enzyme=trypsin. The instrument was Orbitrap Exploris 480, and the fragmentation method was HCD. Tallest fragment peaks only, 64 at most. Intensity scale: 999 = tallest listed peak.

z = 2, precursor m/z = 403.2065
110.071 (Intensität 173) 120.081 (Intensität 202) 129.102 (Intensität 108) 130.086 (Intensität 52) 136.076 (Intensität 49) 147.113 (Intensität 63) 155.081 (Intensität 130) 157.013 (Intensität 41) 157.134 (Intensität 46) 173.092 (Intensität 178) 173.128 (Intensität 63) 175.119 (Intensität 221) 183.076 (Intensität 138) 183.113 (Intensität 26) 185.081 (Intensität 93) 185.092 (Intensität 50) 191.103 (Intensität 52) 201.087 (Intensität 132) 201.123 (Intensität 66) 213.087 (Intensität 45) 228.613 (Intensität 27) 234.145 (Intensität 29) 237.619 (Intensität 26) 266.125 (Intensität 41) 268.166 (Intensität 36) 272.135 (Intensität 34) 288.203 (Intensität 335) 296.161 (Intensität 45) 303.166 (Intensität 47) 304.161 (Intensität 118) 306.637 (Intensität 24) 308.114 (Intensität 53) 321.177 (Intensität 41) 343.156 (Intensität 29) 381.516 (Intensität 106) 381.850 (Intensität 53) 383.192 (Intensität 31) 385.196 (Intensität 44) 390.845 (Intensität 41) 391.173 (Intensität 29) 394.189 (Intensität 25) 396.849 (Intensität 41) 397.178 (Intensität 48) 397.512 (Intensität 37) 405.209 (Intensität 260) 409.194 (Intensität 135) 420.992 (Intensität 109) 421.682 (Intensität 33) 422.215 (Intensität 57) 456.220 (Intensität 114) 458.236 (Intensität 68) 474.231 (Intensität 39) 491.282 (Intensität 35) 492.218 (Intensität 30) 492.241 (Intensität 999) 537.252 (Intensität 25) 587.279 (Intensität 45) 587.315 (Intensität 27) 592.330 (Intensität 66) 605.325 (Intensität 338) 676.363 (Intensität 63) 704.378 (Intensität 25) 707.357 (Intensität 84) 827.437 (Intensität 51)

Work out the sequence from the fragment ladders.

The precursor ion (m/z 403.2065, charge 2+) has a neutral mass of 804.398 Da.

The y series goes from the C-terminus, and its starting value is water plus a proton (19.018):
y1 175.119: +156.101 = R
y2 304.161: +129.042 = E
y3 405.209: +101.048 = T
y4 492.241: +87.032 = S
y5 605.325: +113.084 = L/I
y6 676.363: +71.038 = A
What remains between the final y ion and the whole peptide (MH+)? 129.04 = E

Peptide: EALSTER | calculated mass: 804.398 Da. These steps cannot tell L from I.

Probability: 99%
Ions assigned:
  175.119 y1+
  304.161 y2+
  405.209 y3+
  492.241 y4+
  605.325 y5+
  303.166 y5++
  676.363 y6+
  201.087 b2+
  474.231 y4-H2O+
  237.619 y4-H2O++
  587.315 y5-H2O+
  183.076 b2-H2O+
  296.161 b3-H2O+
  383.192 b4-H2O+
  173.092 a2+
  173.128 int LS-CO
  183.113 int LS-H2O
  201.123 int LS